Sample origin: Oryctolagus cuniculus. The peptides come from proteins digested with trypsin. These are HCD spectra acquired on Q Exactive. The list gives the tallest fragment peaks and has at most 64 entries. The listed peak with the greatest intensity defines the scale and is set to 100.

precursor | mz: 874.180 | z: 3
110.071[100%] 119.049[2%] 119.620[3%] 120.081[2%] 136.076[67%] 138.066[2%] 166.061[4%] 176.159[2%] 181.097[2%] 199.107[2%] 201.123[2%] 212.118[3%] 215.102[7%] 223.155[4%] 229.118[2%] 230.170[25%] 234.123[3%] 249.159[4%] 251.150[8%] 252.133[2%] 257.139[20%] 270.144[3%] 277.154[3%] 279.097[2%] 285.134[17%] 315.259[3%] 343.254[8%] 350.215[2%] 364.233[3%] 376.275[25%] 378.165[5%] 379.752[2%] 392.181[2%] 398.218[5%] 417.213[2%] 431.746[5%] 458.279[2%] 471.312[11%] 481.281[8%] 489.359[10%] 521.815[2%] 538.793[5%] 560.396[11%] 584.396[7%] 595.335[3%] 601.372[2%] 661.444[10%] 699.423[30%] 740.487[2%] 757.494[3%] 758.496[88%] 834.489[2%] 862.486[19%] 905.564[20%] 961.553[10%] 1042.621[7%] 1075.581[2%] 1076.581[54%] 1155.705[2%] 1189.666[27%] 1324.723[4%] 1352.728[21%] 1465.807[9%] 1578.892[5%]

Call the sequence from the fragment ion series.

Taking the precursor at m/z 874.180 with its charge of 3+, we get a neutral mass of 2619.518 Da.

y series, read from the C-terminus, beginning at water plus a proton (19.018):
y1 376.275: +357.257 = K(+229.16)
y2 489.359: +113.084 = L/I
y3 560.396: +71.037 = A
y4 661.444: +101.048 = T
y5 758.496: +97.052 = P
y6 905.564: +147.068 = F
y7 1042.621: +137.057 = H
y8 1155.705: +113.084 = L/I
The gap from the last y ion to the whole peptide (MH+) is 1464.82, which corresponds to a stretch that the mass alone does not identify

b ions, from the N-terminus, starting at a proton (1.007):
b1 343.254: +342.247 = L/I with the terminal +229.16
b2 471.312: +128.058 = Q
b3 584.396: +113.084 = L/I
b4 699.423: +115.027 = D
b5 862.486: +163.063 = Y
b6 961.553: +99.067 = V
b7 1076.581: +115.028 = D
b8 1189.666: +113.085 = L/I
b9 1352.728: +163.062 = Y
b10 1465.807: +113.079 = L/I
b11 1578.892: +113.085 = L/I

Match: (+229.16)-LQLDYVDLYIIHFPTALK(+229.16), calculated mass 2619.508 Da. Telling L from I takes more than these masses.

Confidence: secure
What each peak is:
H immonium	110.071
y5	758.496
Y immonium	136.076
b7	1076.581
b4	699.423
b8	1189.666
whole tag	230.170
y1	376.275
b9	1352.728
y6	905.564
int. HF-CO	257.139
b5	862.486
int. HF	285.134
y3	560.396
b2	471.312
y2	489.359
b6	961.553
y4	661.444
b10	1465.807
int. IH	251.150
b1	343.254
int. VD	215.102
y7	1042.621
b3	584.396
int. IHF	398.218
b11	1578.892
int. DYV	378.165
int. LY-CO	249.159
int. IH-CO	223.155
int. PTA	270.144
int. LY	277.154
a1	315.259
int. IIH	364.233
F immonium	120.081
y5 2+	379.752
int. PTA-H2O	252.133
int. LD	229.118
int. PT	199.107
y8	1155.705
int. LD-CO	201.123
int. DY	279.097
a5	834.489
int. LDY	392.181
y5-H2O	740.487
int. FPTA	417.213
int. PT-H2O	181.097
y7 2+	521.815